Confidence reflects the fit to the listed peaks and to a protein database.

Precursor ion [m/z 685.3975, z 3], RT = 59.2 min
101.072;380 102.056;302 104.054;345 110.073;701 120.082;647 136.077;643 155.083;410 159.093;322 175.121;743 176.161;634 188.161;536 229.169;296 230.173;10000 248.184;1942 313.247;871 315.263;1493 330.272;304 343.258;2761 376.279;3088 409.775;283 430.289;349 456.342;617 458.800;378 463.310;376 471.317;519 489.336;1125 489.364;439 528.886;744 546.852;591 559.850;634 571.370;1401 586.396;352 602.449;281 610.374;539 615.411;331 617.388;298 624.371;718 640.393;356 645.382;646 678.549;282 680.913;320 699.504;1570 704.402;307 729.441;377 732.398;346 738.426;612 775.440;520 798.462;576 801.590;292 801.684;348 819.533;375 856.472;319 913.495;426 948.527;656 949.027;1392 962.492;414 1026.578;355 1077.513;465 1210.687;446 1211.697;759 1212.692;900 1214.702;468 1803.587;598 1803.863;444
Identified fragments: y1 at 376.279; y4(2+) at 489.336; y5(2+) at 546.852; y11(2+) at 856.472; b1 at 343.258; b2 at 430.289; b4 at 645.382; b7 at 962.492; b8 at 1077.513; a1 at 315.263; a4 at 617.388; Imm-Q at 101.072; Imm-M at 104.054; whole tag at 230.173
Interpretation: (tmt)-LSSQMADDMLK(tmt)K(tmt)
Certainty: highly likely
Precursor error: +9.1 ppm
Matched intensity: 44%
Bond coverage: 6 of 11
Protein match: 2-amino-3-ketobutyrate coenzyme A ligase, mitochondrial (Gcat, O88986)
Position in protein: 355-366

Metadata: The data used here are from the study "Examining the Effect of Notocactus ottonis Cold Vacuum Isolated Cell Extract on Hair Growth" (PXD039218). Recorded for this sample: organism: Mus musculus; material: skin; treatment: vehicle (propylene glycol, ethanol, water); time: 1 week; fraction: 4. The digestion used trypsin. The peptide ions were fragmented by HCD; the mass spectrometer was Q Exactive.